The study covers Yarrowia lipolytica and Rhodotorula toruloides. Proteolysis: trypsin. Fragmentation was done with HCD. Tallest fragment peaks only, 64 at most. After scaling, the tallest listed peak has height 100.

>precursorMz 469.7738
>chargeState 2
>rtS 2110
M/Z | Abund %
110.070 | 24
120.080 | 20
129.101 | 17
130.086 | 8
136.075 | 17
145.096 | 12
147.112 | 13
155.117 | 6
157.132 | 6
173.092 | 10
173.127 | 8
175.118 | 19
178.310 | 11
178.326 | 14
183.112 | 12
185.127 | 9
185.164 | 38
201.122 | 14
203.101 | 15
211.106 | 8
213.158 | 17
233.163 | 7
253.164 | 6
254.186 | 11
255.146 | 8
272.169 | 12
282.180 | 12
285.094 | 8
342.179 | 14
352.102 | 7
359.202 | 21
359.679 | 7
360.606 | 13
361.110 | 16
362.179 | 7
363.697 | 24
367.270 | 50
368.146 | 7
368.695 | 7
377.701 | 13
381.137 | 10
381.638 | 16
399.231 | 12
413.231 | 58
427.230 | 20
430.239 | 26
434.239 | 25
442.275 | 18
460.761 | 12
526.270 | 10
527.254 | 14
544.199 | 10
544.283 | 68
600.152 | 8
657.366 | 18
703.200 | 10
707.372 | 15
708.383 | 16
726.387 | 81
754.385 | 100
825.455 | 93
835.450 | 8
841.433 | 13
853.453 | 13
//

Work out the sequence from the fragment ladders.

The precursor has m/z 469.7738 and charge 2+, which gives a neutral mass of 937.533 Da.

Beginning at water plus a proton (19.018), read the y ions from the C-terminus:
y1 175.118: +156.100 = R
y2 272.169: +97.051 = P
y3 359.202: +87.033 = S
y4 430.239: +71.037 = A
y5 544.283: +114.044 = N
y6 657.366: +113.083 = L/I
y7 726.387: +69.021 = S(-18.01)
y8 825.455: +99.068 = V
Whole peptide (MH+) minus the last y ion: 113.09 = L/I

For the b series, read from the N-terminus and start from a proton (1.007):
b2 213.158: +212.151 = possibly L/I + V
b3 282.180: +69.022 = S(-18.01)

This spectrum was matched to IVS(-h2o)LNASPR, which has a computed mass of 937.535 Da. The steps do not tell L from I, so the letters chosen there are not shown by the ladders.

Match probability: 90%
Fragment matches: 825.455: y8; 726.387: y7; 544.283: y5; 413.231: y8++; 185.164: a2; 430.239: y4; 363.697: y7++; 359.202: y3; 175.118: y1; 657.366: y6; 213.158: b2; 708.383: y7-H2O; 527.254: y5-NH3; 342.179: y3-NH3; 183.112: int(S(-h2o)L); 272.169: y2; 282.180: b3; 254.186: a3; 526.270: y5-H2O; 255.146: y2-NH3; 155.117: int(S(-h2o)L-CO)